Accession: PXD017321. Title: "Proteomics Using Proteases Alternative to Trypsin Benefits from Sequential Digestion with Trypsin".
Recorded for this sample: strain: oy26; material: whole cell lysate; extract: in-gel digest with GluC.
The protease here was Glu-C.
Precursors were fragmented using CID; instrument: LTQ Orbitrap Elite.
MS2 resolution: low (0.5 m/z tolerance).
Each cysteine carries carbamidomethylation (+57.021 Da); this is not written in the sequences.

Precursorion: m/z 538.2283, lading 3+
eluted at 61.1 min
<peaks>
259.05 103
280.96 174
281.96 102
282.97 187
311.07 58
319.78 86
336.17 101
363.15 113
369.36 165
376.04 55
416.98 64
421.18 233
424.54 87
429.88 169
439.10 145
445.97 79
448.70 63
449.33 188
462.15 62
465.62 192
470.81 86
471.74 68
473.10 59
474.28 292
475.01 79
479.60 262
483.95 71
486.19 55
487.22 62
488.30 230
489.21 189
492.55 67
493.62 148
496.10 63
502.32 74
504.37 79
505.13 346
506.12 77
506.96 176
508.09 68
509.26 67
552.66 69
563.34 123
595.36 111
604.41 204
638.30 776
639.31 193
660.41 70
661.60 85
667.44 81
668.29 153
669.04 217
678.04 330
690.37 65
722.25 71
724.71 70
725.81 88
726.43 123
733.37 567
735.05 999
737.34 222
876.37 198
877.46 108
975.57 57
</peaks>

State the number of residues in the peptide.
It has 14 residues.

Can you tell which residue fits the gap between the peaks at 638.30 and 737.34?
The match is valine (V): gap 99.04, residue mass 99.07.

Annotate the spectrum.
735.05 y12++ | 638.30 y5 | 733.37 b13++ | 678.04 y11++ | 488.30 b9++ | 737.34 y6 | 604.41 y10++ | 876.37 b8 | 639.31 y5 M+1 | 429.88 b8-H2O++ | 369.36 y6++ | 439.10 b8++ | 363.15 y3 | 877.46 b8 M+1 | 259.05 b3 | 319.78 y5++ | 690.37 b6 | 462.15 y8++ | 975.57 b9

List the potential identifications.
GSNFHFGEVDCSKE (high, 99%)

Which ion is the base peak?
m/z 735.05 corresponds to y12++, i.e. the last 12 residues (NFHFGEVDCSKE), charge 2+.

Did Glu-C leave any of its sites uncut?
Missed sites: 1, after E8.

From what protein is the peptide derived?
Uncharacterized protein C3D6.13c (SPBC3D6.13c, P87178), residues 77 to 90.